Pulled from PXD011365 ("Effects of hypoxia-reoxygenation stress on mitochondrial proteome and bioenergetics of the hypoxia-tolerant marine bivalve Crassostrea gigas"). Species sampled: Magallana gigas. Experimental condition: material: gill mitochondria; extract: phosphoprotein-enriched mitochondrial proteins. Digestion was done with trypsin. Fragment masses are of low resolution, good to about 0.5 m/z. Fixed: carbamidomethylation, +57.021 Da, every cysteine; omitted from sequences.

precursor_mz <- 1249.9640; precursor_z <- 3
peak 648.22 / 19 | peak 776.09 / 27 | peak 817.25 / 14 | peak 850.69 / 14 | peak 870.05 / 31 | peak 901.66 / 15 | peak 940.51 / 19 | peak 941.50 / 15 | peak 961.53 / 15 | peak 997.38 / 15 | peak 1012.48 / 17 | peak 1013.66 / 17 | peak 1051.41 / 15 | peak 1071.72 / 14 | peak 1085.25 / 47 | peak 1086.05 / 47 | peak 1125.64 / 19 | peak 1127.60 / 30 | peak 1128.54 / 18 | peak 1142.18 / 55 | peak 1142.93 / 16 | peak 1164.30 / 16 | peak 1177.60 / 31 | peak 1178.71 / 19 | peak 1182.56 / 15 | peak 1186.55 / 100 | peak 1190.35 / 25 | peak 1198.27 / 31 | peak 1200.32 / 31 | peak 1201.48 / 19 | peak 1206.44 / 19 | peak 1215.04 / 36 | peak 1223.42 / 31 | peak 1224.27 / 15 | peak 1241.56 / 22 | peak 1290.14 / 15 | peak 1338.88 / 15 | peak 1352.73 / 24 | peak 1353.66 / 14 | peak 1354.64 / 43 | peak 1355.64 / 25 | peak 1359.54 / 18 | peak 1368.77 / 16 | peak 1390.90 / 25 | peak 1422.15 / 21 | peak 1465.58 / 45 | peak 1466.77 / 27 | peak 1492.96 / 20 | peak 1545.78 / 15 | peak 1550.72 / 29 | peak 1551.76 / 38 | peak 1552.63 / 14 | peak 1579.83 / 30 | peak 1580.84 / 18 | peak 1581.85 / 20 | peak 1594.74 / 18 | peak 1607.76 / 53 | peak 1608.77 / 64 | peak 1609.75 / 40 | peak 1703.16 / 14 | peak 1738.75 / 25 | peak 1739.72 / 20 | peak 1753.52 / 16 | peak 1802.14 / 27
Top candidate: ELPDEDKIELAVINPAYVMGPVINGSM[+15.9949]STSSEVVK (90%)
Chemical formula: C163H267N39O57S2 | Monoisotopic mass: 3746.8634 Da | Precursor mass error: +1.8 ppm | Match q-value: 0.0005 | Observed mass: 3746.870 Da
What each peak is:
648.22,y6
776.09,y15++
870.05,y17++
940.51,b8
1051.41,b9-H2O
1085.25,y21++
1127.60,y11
1128.54,y11 iso1
1142.18,y22++
1182.56,b10
1241.56,y12
1352.73,b12
1353.66,b12 iso1
1354.64,y13
1355.64,y13 iso1
1550.72,y15
1551.76,a14
1579.83,b14
1580.84,b14 iso1
1594.74,b30++
1607.76,y16
1608.77,y16 iso1
1738.75,y17
1739.72,y17 iso1
1753.52,y33++